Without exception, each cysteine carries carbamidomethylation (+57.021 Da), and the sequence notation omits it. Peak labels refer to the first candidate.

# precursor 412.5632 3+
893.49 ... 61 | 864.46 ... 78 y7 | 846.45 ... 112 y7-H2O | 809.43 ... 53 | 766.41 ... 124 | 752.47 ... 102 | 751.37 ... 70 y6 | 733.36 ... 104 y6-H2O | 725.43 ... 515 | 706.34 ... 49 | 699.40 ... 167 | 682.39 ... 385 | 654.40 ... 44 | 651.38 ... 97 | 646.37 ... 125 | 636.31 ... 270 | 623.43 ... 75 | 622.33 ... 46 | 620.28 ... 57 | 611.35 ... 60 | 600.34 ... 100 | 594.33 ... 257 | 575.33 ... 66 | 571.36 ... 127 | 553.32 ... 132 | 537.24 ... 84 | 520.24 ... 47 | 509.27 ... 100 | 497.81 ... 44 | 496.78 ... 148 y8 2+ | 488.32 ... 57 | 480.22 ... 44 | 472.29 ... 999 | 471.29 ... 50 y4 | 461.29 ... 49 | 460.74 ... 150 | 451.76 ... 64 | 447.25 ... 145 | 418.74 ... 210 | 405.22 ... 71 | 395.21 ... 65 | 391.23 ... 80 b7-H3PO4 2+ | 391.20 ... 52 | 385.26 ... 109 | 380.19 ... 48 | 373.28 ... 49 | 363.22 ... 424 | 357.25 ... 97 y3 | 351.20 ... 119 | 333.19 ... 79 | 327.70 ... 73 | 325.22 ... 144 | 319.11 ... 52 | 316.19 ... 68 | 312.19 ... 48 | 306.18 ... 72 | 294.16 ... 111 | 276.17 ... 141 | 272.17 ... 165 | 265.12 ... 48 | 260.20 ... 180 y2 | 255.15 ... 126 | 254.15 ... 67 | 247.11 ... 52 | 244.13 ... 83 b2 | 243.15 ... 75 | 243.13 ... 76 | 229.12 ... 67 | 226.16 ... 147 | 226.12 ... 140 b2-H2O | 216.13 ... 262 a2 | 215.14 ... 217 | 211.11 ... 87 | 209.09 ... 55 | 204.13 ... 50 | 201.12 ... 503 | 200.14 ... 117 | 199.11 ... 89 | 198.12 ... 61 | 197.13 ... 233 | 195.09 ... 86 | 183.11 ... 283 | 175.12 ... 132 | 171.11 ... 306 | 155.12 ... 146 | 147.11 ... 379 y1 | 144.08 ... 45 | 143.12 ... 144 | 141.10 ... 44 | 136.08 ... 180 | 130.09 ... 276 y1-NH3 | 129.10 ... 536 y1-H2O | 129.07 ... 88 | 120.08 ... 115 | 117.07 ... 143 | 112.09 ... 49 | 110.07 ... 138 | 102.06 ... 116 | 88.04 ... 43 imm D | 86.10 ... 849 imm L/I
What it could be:
1. KDKIVT[Phospho]NPLK - 0.99
Chemical formula: C52H95N14O18P; Precursor error: -0.7 ppm; Cleavages seen: 7 of 9; Measured neutral mass: 1234.668 Da; Order taken from the database: K1-D2, V5-T6

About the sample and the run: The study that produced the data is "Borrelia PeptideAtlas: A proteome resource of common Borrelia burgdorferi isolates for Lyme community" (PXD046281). Sampled organism(s): Borreliella burgdorferi. Cultured spirochetes; membrane proteins enriched by surface biotinylation, total proteome fractionated by high pH reversed-phase chromatography; tryptic digests analysed by LC-MS/MS (Q Exactive and other instruments).